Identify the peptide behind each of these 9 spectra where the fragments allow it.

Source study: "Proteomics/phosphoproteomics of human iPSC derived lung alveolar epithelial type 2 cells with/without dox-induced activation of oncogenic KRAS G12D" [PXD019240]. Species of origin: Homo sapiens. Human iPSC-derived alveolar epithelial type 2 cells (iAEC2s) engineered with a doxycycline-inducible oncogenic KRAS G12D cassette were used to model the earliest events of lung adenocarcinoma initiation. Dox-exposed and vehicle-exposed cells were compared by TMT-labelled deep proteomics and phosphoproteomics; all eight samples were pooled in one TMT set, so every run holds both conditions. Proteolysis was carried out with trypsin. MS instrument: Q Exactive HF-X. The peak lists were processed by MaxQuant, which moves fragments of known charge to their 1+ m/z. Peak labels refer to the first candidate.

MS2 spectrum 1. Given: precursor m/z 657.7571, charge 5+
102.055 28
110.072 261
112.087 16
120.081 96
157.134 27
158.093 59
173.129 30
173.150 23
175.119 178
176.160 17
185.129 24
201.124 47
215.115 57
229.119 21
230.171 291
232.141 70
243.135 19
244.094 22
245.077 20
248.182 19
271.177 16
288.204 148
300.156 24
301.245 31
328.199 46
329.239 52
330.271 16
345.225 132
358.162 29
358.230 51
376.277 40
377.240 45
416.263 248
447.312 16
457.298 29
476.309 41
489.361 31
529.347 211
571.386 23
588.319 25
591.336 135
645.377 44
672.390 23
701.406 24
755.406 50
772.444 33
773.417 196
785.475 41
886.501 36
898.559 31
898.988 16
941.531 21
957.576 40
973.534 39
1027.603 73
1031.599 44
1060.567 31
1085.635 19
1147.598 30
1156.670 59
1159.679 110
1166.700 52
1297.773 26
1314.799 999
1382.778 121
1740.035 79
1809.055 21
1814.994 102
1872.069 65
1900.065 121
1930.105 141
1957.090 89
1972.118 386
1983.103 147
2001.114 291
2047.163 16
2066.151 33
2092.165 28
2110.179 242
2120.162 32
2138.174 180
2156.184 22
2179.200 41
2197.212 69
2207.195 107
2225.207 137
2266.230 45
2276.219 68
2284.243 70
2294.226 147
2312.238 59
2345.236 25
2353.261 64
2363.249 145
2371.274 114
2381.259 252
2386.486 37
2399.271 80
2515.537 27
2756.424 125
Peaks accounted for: 175.119: y1 +R, 232.141: y2 +G, 345.225: y3 +L, 416.263: y4 +A, 529.347: y5 +L, 773.417: y7 +ED, 886.501: y8 +I, 973.534: y9 +S, 1060.567: y10 +S, 1147.598: y11 +S, 377.240: b1 +[+229.1629]-F, 476.309: b2 +V, 591.336: b3 +D, 1166.700: b6 +AFK[+229.1629], 1382.778: b8 +TD, 1740.035: b9 +K[+229.1629], 1900.065: b10 +C[+57.0215], 2001.114: b11 +T, 2138.174: b12 +H, 2225.207: b13 +S, 2312.238: b14 +S, 2399.271: b15 +S, 2756.424: b18 +IED, 158.093: y1-NH3, 215.115: y2-NH3, 328.199: y3-NH3, 755.406: y7-H2O, 941.531: b10-H2O^2, 1983.103: b11-H2O, 2120.162: b12-H2O, 2207.195: b13-H2O, 2294.226: b14-H2O, 2381.259: b15-H2O, 1872.069: a10, 2110.179: a12, 2197.212: a13, 2284.243: a14, 2371.274: a15, 157.134: internal-LA-CO, 173.129: internal-SI-CO, 185.129: internal-LA, 201.124: internal-SI, 229.119: internal-DL, 243.135: internal-IE, 245.077: internal-ED, 300.156: internal-DLA, 358.162: internal-IED, 102.055: imm E, 110.072: imm H, 112.087: imm R-NH3, 120.081: imm F, 230.171: cleaved tag
Proposed peptide: [+229.1629]-FVDAFK[+229.1629]TDK[+229.1629]C[+57.0215]THSSSIEDLALGR
Reliability: firm
Also possible: n/a

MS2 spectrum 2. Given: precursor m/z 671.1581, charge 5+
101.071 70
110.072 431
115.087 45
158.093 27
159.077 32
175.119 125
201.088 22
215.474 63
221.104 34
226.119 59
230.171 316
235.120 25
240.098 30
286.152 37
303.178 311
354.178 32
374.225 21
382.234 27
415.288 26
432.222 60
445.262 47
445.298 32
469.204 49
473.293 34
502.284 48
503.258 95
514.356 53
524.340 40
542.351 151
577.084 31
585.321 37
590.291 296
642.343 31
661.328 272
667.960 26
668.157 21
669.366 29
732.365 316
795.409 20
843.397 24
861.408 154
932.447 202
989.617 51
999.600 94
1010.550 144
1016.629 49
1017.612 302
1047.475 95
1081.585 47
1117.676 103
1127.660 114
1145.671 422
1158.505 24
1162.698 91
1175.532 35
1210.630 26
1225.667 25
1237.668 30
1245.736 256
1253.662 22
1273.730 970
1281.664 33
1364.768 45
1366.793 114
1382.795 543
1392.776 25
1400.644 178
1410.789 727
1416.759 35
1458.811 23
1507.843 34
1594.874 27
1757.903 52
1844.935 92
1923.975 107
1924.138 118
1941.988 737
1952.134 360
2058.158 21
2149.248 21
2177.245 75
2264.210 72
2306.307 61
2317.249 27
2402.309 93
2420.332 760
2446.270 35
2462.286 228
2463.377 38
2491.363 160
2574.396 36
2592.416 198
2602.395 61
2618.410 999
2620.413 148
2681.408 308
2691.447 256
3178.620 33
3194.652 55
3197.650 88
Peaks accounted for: 175.119: y1 +R, 303.178: y2 +Q, 432.222: y3 +E, 503.258: y4 +A, 590.291: y5 +S, 661.328: y6 +A, 732.365: y7 +A, 861.408: y8 +E, 932.447: y9 +A, 1047.475: y10 +D, 1175.532: y11 +Q, 1400.644: y13 +PQ, 1757.903: y14 +K[+229.1629], 1844.935: y15 +S, 1941.988: y16 +P, 374.225: b2 +[+229.1629]-SG, 445.262: b3 +A, 502.284: b4 +G, 1017.612: b7 +TGK[+229.1629], 1145.671: b8 +Q, 1273.730: b9 +Q, 1410.789: b10 +H, 1507.843: b11 +P, 1594.874: b12 +S, 1952.134: b13 +K[+229.1629], 2177.245: b15 +PQ, 2420.332: b17 +QD, 2491.363: b18 +A, 2620.413: b19 +E, 2691.447: b20 +A, 158.093: y1-NH3, 286.152: y2-NH3, 843.397: y8-H2O, 1158.505: y11-NH3, 1923.975: y16-H2O, 585.321: b5-H2O, 642.343: b6-H2O, 999.600: b7-H2O, 1127.660: b8-H2O, 1392.776: b10-H2O, 2402.309: b17-H2O, 1237.668: b18-NH3^2, 2602.395: b19-H2O, 1416.759: b22-NH3^2, 989.617: a7, 1117.676: a8, 1245.736: a9, 1382.795: a10, 1924.138: a13, 2149.248: a15, 2463.377: a18, 2592.416: a19, 159.077: internal-GT, 201.088: internal-AE, 226.119: internal-PQ, 235.120: internal-HP, 354.178: internal-PQQ, 415.288: internal-GK[+229.1629], 445.298: internal-SK[+229.1629], 469.204: internal-PQQD, 524.340: internal-PSK[+229.1629]-H2O, 542.351: internal-PSK[+229.1629], 101.071: imm Q, 110.072: imm H, 230.171: cleaved tag
Proposed peptide: [+229.1629]-SGAGTGK[+229.1629]QQHPSK[+229.1629]PQQDAEAASAEQR
Reliability: firm
Also possible: n/a

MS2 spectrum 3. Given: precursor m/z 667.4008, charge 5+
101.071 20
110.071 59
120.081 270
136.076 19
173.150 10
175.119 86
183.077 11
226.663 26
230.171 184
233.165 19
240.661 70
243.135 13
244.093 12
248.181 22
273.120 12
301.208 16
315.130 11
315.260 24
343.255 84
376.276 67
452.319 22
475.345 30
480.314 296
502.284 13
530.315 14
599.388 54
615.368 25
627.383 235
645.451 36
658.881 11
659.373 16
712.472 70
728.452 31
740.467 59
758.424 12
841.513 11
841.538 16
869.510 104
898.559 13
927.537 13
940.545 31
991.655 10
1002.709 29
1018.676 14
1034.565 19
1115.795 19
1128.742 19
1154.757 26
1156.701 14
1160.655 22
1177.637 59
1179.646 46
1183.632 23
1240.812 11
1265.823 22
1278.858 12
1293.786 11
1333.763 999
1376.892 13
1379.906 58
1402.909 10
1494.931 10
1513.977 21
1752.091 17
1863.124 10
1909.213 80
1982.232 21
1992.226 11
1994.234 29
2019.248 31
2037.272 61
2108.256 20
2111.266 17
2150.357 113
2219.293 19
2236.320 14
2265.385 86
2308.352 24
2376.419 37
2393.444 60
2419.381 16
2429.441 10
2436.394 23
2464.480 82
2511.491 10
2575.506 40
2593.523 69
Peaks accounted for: 376.276: y1 +K[+229.1629], 475.345: y2 +V, 645.451: y4 +GL, 1002.709: y5 +K[+229.1629], 1115.795: y6 +L, 1278.858: y7 +Y, 1379.906: y8 +T, 1494.931: y9 +D, 1909.213: y11 +GK[+229.1629], 2037.272: y12 +Q, 2150.357: y13 +L, 2265.385: y14 +D, 2393.444: y15 +Q, 2464.480: y16 +A, 2593.523: y17 +E, 343.255: b1 +[+229.1629]-I, 480.314: b2 +H, 240.661: b2^2, 627.383: b3 +F, 740.467: b4 +I, 869.510: b5 +E, 940.545: b6 +A, 1183.632: b8 +QD, 2019.248: y12-H2O, 2376.419: y15-NH3, 2575.506: y17-H2O, 315.260: a1, 452.319: a2, 599.388: a3, 712.472: a4, 841.513: a5, 243.135: internal-IE, 244.093: internal-QD, 315.130: internal-AQD, 530.315: internal-GK[+229.1629]D, 101.071: imm Q, 110.071: imm H, 120.081: imm F, 136.076: imm Y, 230.171: cleaved tag
Proposed peptide: [+229.1629]-IHFIEAQDLQGK[+229.1629]DTYLK[+229.1629]GLVK[+229.1629]
Reliability: firm
Also possible: n/a

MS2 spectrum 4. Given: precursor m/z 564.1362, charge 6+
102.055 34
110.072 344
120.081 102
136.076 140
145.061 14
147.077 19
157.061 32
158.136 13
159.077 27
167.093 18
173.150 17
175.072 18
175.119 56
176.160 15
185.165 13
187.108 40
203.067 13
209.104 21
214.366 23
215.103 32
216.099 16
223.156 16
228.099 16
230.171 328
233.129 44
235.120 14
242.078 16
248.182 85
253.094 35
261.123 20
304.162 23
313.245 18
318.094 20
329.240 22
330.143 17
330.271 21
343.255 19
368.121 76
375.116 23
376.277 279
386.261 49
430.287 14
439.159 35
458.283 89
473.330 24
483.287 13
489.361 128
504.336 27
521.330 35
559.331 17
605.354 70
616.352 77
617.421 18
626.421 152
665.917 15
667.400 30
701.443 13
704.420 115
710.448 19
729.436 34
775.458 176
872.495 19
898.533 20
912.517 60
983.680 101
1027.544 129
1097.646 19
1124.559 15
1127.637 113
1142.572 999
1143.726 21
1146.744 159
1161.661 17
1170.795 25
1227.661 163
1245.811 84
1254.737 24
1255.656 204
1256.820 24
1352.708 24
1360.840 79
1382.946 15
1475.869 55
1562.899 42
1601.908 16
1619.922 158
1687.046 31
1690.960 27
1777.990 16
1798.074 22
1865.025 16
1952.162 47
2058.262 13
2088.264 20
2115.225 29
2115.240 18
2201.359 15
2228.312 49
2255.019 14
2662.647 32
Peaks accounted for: 376.277: y1 +K[+229.1629], 489.361: y2 +I, 626.421: y3 +H, 983.680: y4 +K[+229.1629], 1146.744: y5 +Y, 1245.811: y6 +V, 1360.840: y7 +D, 1475.869: y8 +D, 1562.899: y9 +S, 1619.922: y10 +G, 1690.960: y11 +A, 1777.990: y12 +S, 1865.025: y13 +S, 343.255: b1 +[+229.1629]-I, 458.283: b2 +D, 605.354: b3 +F, 704.420: b4 +V, 775.458: b5 +A, 912.517: b6 +H, 1027.544: b7 +D, 1142.572: b8 +D, 1255.656: b9 +I, 1352.708: b10 +P, 729.436: y8-H2O^2, 1601.908: y10-H2O, 1124.559: b8-H2O, 430.287: a2, 1227.661: a9, 145.061: internal-GS, 147.077: internal-SS-CO, 157.061: internal-SS-H2O, 159.077: internal-SA, 175.072: internal-SS, 187.108: internal-DV-CO, 203.067: internal-SD, 209.104: internal-AH, 215.103: internal-DV, 216.099: internal-SAG, 233.129: internal-PY-CO, 253.094: internal-HD, 261.123: internal-PY, 318.094: internal-SDD, 368.121: internal-HDD, 375.116: internal-GSDD, 439.159: internal-AHDD, 521.330: internal-YK[+229.1629], 110.072: imm H, 120.081: imm F, 136.076: imm Y, 230.171: cleaved tag
Proposed peptide: [+229.1629]-IDFVAHDDIPYSSAGSDDVYK[+229.1629]HIK[+229.1629]
Reliability: firm
Also possible: n/a

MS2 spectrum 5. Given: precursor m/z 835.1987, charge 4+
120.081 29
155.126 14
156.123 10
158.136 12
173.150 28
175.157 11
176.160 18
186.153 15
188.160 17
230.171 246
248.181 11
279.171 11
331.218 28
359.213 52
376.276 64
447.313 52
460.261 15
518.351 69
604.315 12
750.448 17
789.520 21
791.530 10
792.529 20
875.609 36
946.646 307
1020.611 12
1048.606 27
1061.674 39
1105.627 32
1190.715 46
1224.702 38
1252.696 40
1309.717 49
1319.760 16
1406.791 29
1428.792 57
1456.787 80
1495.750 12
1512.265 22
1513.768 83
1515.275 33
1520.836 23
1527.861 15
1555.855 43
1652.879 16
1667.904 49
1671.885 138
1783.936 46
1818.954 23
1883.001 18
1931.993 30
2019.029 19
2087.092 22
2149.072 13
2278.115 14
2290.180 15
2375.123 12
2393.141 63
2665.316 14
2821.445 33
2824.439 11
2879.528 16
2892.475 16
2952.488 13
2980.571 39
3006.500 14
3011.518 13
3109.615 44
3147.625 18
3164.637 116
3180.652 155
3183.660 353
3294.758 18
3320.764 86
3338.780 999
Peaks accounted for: 376.276: y1 +K[+229.1629], 447.313: y2 +A, 518.351: y3 +A, 875.609: y4 +K[+229.1629], 946.646: y5 +A, 1061.674: y6 +D, 1190.715: y7 +E, 1319.760: y8 +E, 1406.791: y9 +S, 1520.836: y10 +N, 1667.904: y11 +F, 2290.180: y17, 359.213: b1 +[+229.1629]-E, 460.261: b2 +T, 604.315: b4 +GS, 1048.606: b6 +SK[+229.1629], 1105.627: b7 +G, 1252.696: b8 +F, 1309.717: b9 +G, 1456.787: b10 +F, 1555.855: b11 +V, 1931.993: b14 +DFN, 2019.029: b15 +S, 1652.879: b12-H2O, 2375.123: b18-NH3, 331.218: a1, 1020.611: a6, 1224.702: a8, 1428.792: a10, 1527.861: a11, 120.081: imm F, 230.171: cleaved tag
Proposed peptide: [+229.1629]-ETGSSK[+229.1629]GFGFVDFNSEEDAK[+229.1629]AAK[+229.1629]
Reliability: firm
Also possible: n/a

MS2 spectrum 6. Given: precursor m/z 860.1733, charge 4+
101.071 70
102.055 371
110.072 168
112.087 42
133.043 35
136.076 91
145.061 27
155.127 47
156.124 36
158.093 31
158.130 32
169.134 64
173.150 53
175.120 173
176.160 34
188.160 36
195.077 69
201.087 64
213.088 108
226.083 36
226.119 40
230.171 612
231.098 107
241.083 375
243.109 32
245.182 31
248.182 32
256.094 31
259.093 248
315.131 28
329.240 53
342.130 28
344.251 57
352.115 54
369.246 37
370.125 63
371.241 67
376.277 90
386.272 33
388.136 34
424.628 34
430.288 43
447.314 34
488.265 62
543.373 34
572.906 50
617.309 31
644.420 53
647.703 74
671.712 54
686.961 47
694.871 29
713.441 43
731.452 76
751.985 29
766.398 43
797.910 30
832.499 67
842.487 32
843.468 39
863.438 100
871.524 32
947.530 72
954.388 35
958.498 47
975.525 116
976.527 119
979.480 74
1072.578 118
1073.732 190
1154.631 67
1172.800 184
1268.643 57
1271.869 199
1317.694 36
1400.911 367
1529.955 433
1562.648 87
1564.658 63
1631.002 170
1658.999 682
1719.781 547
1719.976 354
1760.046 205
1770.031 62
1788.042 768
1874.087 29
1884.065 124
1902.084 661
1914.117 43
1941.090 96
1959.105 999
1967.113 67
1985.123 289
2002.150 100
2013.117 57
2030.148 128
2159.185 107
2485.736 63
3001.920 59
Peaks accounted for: 175.120: y1 +R, 976.527: y15^2, 259.093: b2 +[+42.0106]-ES, 388.136: b3 +E, 158.093: y1-NH3, 241.083: b2-H2O, 370.125: b3-H2O, 231.098: a2, 101.071: imm Q, 102.055: imm E, 110.072: imm H, 112.087: imm R-NH3, 133.043: imm C(cam), 230.171: cleaved tag
Proposed peptide: [+42.0106]-ESEEEQHM[+15.9949]TTLLC[+57.0215]MGFSDPATIRK[+229.1629]ALR
Reliability: tentative
Also possible: n/a

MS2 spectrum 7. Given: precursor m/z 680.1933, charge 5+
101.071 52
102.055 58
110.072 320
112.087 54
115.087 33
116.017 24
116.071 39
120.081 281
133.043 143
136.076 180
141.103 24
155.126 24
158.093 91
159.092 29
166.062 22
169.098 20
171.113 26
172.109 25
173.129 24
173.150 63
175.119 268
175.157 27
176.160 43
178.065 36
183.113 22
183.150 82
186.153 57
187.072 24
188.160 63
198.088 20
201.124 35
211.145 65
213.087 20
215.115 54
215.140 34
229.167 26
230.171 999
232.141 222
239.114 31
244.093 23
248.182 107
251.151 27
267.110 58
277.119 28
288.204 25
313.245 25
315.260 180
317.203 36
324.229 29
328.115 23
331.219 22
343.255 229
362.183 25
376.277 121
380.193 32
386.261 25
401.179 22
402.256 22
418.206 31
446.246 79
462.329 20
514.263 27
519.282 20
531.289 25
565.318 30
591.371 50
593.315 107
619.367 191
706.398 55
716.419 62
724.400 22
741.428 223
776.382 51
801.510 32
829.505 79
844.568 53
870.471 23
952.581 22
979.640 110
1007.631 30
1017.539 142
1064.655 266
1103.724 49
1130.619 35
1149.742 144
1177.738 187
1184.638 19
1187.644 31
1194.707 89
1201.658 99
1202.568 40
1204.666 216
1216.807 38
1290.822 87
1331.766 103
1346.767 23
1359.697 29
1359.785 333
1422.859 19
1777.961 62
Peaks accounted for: no ion series assigned
Proposed peptide: unidentified

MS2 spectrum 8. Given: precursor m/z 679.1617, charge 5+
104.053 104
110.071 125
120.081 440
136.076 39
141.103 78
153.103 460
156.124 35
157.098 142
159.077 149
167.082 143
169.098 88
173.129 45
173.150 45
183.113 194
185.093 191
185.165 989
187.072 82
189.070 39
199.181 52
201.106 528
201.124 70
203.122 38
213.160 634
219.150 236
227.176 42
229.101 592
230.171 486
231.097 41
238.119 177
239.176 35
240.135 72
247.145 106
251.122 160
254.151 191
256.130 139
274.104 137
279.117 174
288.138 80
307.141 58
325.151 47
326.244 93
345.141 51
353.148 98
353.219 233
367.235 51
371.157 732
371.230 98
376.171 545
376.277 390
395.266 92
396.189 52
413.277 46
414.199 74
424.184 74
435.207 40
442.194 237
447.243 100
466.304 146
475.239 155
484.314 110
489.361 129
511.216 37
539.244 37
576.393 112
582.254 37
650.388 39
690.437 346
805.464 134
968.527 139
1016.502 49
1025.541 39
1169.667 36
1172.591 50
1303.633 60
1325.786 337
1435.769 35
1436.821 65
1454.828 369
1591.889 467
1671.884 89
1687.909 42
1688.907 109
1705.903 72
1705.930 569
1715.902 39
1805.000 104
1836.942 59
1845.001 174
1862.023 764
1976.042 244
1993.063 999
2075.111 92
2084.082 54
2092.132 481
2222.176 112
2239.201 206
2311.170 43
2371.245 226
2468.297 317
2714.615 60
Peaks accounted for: no ion series assigned
Proposed peptide: unknown

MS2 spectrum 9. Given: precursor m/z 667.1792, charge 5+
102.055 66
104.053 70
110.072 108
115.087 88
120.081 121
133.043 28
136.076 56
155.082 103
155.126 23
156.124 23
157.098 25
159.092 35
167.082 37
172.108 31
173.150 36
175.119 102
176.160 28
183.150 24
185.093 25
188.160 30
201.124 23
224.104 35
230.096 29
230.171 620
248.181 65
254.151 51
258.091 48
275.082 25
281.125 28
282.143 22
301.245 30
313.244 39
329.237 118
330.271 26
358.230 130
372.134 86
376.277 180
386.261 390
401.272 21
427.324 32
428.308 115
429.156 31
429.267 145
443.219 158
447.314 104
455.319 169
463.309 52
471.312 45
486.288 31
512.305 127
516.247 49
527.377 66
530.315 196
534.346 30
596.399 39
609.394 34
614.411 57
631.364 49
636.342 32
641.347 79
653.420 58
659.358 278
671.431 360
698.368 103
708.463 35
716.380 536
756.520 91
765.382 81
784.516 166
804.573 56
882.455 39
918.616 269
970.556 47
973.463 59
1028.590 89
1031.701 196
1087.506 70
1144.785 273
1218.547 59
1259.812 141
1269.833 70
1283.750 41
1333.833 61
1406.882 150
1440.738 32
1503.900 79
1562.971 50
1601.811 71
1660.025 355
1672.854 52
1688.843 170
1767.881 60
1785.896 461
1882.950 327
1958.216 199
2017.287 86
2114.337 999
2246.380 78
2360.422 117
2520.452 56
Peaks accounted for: 376.277: y1 +K[+229.1629], 447.314: y2 +A, 804.573: y3 +K[+229.1629], 918.616: y4 +N, 1031.701: y5 +I, 1144.785: y6 +L, 1259.812: y7 +D, 1406.882: y8 +F, 1562.971: y10 +GV, 1660.025: y11 +P, 2017.287: y12 +K[+229.1629], 2114.337: y13 +P, 358.230: b1 +[+229.1629]-Q, 429.267: b2 +A, 530.315: b3 +T, 659.358: b4 +E, 716.380: b5 +G, 973.463: b7 +PC[+57.0215], 1087.506: b8 +N, 1218.547: b9 +M, 1672.854: b11 +PK[+229.1629], 512.305: b3-H2O, 641.347: b4-H2O, 698.368: b5-H2O, 401.272: a2, 631.364: a4, 155.082: internal-GP, 157.098: internal-GV, 230.096: internal-PC[+57.0215]-CO, 254.151: internal-PGV, 258.091: internal-PC[+57.0215], 275.082: internal-C[+57.0215]N, 372.134: internal-PC[+57.0215]N, 427.324: internal-PK[+229.1629]-CO, 429.156: internal-GPC[+57.0215]N, 455.319: internal-PK[+229.1629], 516.247: internal-PGVFD, 609.394: internal-PK[+229.1629]PG, 708.463: internal-PK[+229.1629]PGV, 102.055: imm E, 104.053: imm M, 120.081: imm F, 133.043: imm C(cam), 230.171: cleaved tag
Proposed peptide: [+229.1629]-QATEGPC[+57.0215]NMPK[+229.1629]PGVFDLINK[+229.1629]AK[+229.1629]
Reliability: firm
Also possible: n/a